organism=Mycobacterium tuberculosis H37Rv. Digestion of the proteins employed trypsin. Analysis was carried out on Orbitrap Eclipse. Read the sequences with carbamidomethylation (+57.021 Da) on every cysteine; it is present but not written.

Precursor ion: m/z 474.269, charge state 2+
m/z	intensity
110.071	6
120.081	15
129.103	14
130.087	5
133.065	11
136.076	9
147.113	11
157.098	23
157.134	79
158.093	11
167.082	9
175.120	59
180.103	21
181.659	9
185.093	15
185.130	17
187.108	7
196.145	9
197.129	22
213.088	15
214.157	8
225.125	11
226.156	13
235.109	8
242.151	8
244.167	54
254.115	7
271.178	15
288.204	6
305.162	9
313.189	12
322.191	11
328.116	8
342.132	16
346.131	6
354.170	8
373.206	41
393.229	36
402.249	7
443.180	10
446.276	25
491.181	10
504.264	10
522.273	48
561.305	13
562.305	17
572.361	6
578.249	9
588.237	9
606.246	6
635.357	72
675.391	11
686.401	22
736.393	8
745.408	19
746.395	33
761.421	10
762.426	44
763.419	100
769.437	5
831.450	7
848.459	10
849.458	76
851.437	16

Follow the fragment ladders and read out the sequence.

A neutral mass of 946.523 Da follows from the precursor at m/z 474.269 with charge 2+.

y ladder as read from the C-terminus, with water plus a proton (19.018) as the base:
y1 175.120: +156.102 = R
y2 322.191: +147.071 = F
y3 393.229: +71.038 = A
y4 522.273: +129.044 = E
y5 635.357: +113.084 = L/I
y6 763.419: +128.062 = Q
Going from the last y ion to the whole peptide (MH+): 184.11 = tentatively A + L/I, order unknown

Beginning at a proton (1.007), read the b ions from the N-terminus:
b2 185.130: +184.123 = tentatively A + L/I, order unknown
b3 313.189: +128.059 = Q

The steps fix [184.123 Da]QLEAFR, where a mass stands for residues that they leave open. Each L may be isoleucine.

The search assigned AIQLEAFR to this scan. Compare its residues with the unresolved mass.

The gap of 184.123 is AI, calculated 184.121.
Its calculated mass is 946.524 Da, and the precursor gives 946.523.

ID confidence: very high, 99%
Fragment ions: 763.419 (y6); 157.134 (a2); 635.357 (y5); 175.120 (y1); 522.273 (y4); 373.206 (y6-H2O²⁺); 393.229 (y3); 746.395 (y6-NH3); 745.408 (y6-H2O); 185.130 (b2); 120.081 (imm. F); 313.189 (b3); 322.191 (y2); 158.093 (y1-NH3); 504.264 (y4-H2O); 305.162 (y2-NH3); 214.157 (internal IQ-CO); 242.151 (internal IQ)